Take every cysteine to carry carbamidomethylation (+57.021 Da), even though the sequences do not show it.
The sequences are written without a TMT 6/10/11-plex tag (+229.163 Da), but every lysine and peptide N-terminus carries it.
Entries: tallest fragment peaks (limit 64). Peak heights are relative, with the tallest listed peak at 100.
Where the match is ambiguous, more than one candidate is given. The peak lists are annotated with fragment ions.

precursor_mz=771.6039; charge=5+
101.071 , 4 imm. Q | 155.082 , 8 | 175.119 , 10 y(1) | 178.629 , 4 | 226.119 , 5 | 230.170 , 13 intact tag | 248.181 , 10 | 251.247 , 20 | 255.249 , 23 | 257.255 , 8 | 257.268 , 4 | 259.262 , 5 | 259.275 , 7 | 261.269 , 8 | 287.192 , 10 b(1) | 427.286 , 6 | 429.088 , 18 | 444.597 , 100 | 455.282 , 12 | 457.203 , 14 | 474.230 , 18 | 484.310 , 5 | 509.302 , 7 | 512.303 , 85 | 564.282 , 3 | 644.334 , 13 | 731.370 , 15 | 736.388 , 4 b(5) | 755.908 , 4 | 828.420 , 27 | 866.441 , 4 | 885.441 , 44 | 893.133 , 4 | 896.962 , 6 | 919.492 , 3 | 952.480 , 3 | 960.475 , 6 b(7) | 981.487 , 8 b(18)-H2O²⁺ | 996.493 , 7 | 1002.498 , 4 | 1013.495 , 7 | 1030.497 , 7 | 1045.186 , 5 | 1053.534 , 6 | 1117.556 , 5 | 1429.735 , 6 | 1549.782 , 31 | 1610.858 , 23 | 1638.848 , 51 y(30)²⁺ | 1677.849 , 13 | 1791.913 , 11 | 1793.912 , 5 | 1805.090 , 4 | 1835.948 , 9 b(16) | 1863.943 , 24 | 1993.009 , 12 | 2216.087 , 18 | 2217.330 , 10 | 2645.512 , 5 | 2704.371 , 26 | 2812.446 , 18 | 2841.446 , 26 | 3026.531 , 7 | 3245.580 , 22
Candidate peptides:
* GYQTGSHFSVPSLGSTGSTAACNAPVPSFNLKR | 0.60
* PAPQQNQRPGPQQNQRPGPPQNQRPGPQQNQR picked at isotope +1 | 0.15
The fragments do not clearly separate these candidates.
Observed mass: 3852.983 Da

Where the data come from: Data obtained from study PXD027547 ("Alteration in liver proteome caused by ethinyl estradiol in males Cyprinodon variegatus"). Taxon: Cyprinodon variegatus. Sample details: run type: fraction series; material: liver; sex: male; TMT mix: 5 ethinyl estradiol 100 ng/L pools and 5 solvent control (DMSO) pools; time: 7 days exposure. Proteins were digested with trypsin. The experiment used LTQ Orbitrap Elite as its mass spectrometer.